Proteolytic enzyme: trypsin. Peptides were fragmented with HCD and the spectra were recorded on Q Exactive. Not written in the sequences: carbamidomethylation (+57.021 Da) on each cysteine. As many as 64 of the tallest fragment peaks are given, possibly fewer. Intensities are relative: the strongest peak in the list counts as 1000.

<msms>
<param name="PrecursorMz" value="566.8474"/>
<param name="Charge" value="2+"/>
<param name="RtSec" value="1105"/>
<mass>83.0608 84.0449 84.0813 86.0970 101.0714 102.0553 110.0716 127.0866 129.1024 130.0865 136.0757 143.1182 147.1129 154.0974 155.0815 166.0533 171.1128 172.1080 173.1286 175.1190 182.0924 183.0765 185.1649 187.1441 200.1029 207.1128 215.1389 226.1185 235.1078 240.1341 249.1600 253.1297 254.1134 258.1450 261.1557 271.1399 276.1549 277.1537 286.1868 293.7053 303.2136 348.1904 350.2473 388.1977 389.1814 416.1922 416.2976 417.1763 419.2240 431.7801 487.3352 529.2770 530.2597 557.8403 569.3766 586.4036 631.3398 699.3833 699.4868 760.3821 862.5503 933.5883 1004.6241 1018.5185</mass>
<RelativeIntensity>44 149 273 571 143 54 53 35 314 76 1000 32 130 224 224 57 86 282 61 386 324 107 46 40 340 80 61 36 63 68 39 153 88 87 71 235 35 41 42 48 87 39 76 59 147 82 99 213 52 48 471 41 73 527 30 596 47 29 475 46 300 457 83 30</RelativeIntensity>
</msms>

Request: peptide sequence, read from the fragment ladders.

A precursor at m/z 566.8474 with charge 2+ means a neutral mass of 1131.680 Da.

y series (read from the C-terminus; start 19.018, water plus a proton):
y1 175.1190: +156.1012 = R
y2 303.2136: +128.0946 = K
y3 416.2976: +113.0840 = L/I
y4 487.3352: +71.0376 = A
y5 586.4036: +99.0684 = V
y6 699.4868: +113.0832 = L/I
y7 862.5503: +163.0635 = Y
y8 933.5883: +71.0380 = A
y9 1004.6241: +71.0358 = A
Subtract the last y ion from the whole peptide (MH+): 128.06 = Q

The b series is read from the N-terminus and starts from a proton (1.007):
b2 200.1029: +199.0956 = tentatively A + Q, order unknown
b3 271.1399: +71.0370 = A

Match = QAAYLVAIKR, mass (calc.) = 1131.676 Da. The steps do not tell L from I, so the letters chosen there are not shown by the ladders.

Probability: 99%
What each peak is: 84.0449 imm(Q-NH3); 84.0813 imm(K-NH3); 86.0970 imm(L/I); 101.0714 a1; 136.0757 imm(Y); 143.1182 int(VA-CO); 171.1128 int(VA); 172.1080 a2; 175.1190 y1; 182.0924 b2-H2O; 183.0765 b2-NH3; 200.1029 b2; 207.1128 int(AY-CO); 235.1078 int(AY); 249.1600 int(YL-CO); 253.1297 b3-H2O; 254.1134 b3-NH3; 271.1399 b3; 277.1537 int(YL); 286.1868 y2-NH3; 293.7053 y5²⁺; 303.2136 y2; 348.1904 int(AYL); 350.2473 y6²⁺; 416.1922 b4-H2O; 416.2976 y3; 417.1763 b4-NH3; 431.7801 y7²⁺; 487.3352 y4; 529.2770 b5-H2O; 530.2597 b5-NH3; 557.8403 precursor-H2O²⁺; 569.3766 y5-NH3; 586.4036 y5; 699.3833 b7-H2O; 699.4868 y6; 862.5503 y7; 933.5883 y8; 1004.6241 y9